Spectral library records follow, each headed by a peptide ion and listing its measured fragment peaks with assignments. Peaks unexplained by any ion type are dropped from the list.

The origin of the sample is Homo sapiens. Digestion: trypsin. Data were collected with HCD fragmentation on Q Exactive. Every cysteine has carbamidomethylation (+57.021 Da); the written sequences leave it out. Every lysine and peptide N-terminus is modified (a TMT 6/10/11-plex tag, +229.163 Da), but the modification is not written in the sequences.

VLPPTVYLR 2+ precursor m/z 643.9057
[
136.076 <43> "immonium Y"
175.119 <27> "y1"
230.170 <100> "whole tag"
271.177 <14> "y2-NH3"
301.244 <40> "a1"
329.239 <85> "b1"
414.328 <15> "a2"
442.323 <65> "b2"
737.479 <14> "b5"
748.435 <15> "y6"
828.463 <17> "y7-NH3"
836.547 <11> "b6"
845.490 <88> "y7"
958.574 <37> "y8"
]
Posterior probability: 0.99

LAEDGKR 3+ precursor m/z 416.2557
[
102.055 <8> "immonium E"
112.087 <11> "immonium R-NH3"
158.092 <17> "y1-NH3"
175.119 <71> "y1"
230.170 <89> "whole tag"
286.690 <9> "y3-NH3²⁺"
295.203 <100> "y3²⁺"
315.260 <16> "a1"
343.255 <28> "b1"
352.717 <12> "y4²⁺"
414.292 <37> "b2"
452.758 <16> "y6²⁺"
543.336 <21> "b3"
572.372 <10> "y3-NH3"
658.363 <43> "b4"
]
Posterior probability: 0.95

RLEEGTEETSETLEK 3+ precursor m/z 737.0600
[
102.055 <15> "immonium E"
230.170 <58> "whole tag"
376.276 <66> "y1"
505.319 <100> "y2"
522.781 <49> "b7²⁺"
587.302 <79> "b8²⁺"
618.404 <62> "y3"
628.821 <32> "b9-H2O²⁺"
637.826 <31> "b9²⁺"
672.337 <24> "b10-H2O²⁺"
681.342 <20> "b10²⁺"
719.452 <55> "y4"
731.056 <17> "precursor-H2O³⁺"
745.864 <26> "b11²⁺"
787.382 <18> "b12-H2O²⁺"
796.388 <23> "b12²⁺"
848.493 <18> "y5"
935.528 <27> "y6"
1016.559 <15> "a7"
1027.526 <18> "b7-NH3"
1036.573 <18> "y7"
1044.553 <19> "b7"
1173.595 <23> "b8"
]
Posterior probability: 0.99